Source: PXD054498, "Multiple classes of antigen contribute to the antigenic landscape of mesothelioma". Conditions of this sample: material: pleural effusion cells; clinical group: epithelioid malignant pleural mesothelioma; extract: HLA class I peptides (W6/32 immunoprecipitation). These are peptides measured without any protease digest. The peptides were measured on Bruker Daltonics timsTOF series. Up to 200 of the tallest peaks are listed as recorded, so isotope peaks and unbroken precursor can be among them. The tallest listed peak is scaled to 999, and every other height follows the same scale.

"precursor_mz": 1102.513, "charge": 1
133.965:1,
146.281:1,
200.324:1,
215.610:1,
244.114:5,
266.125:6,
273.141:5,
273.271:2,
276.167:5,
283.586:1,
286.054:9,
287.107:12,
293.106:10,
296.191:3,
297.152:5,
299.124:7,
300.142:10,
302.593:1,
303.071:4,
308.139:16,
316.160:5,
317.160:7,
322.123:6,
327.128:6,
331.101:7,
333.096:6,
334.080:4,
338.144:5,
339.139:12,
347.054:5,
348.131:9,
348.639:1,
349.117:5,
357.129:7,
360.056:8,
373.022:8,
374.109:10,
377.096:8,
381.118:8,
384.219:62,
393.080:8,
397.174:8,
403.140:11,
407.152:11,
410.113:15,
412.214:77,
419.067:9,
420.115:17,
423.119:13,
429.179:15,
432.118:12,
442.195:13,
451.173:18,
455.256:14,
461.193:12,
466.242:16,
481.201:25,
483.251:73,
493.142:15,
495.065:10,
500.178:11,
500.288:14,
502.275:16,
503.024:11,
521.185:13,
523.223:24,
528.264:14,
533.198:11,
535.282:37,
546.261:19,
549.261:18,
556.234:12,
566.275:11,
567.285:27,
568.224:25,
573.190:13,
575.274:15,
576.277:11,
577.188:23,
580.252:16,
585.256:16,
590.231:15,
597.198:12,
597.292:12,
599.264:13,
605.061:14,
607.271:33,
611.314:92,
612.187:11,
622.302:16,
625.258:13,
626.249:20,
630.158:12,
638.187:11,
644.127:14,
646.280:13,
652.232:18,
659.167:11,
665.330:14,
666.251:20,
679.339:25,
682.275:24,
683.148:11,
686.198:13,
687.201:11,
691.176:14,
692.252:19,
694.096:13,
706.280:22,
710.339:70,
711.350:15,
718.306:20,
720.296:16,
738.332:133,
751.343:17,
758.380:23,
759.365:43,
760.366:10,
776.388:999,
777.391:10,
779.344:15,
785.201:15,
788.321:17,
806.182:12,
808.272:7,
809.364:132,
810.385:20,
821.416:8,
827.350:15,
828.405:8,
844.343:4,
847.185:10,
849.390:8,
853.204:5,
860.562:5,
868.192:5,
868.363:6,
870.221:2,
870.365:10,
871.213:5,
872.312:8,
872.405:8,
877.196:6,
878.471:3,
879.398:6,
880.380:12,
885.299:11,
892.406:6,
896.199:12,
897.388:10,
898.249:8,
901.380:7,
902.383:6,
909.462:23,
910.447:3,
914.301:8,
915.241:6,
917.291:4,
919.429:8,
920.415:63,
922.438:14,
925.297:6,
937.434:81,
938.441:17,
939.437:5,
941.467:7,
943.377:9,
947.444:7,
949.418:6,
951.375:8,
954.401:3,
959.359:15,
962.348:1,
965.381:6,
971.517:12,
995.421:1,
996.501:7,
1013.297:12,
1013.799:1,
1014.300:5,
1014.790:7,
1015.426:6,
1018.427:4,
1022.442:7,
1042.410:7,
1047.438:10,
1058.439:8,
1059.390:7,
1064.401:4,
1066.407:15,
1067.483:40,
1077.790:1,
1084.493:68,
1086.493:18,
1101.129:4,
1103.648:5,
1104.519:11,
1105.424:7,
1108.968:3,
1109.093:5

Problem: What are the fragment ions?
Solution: {"535.282": "y5", "622.302": "y6 +S", "679.339": "y7 +G", "776.388": "y8 +P", "327.128": "b2 +YY", "481.201": "b4 +PG", "568.224": "b5 +S", "625.258": "b6 +G", "738.332": "b7 +I", "809.364": "b8 +A", "937.434": "b9 +Q", "758.380": "y8-H2O", "759.365": "y8-NH3", "922.438": "y9-NH3", "919.429": "b9-H2O", "920.415": "b9-NH3", "299.124": "a2", "710.339": "a7", "1084.493": "parent-H2O", "412.214": "PGSGI internal", "483.251": "PGSGIA internal", "711.350": "a7 M+1", "760.366": "y8-NH3 M+1", "777.391": "y8 M+1", "938.441": "b9 M+1", "939.437": "b9 M+2"}

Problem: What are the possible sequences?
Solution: YYPGSGIAQF (0.99)

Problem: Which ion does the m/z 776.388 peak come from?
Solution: Peak m/z 776.388 -> y8: the last 8 residues (PGSGIAQF), charge 1+.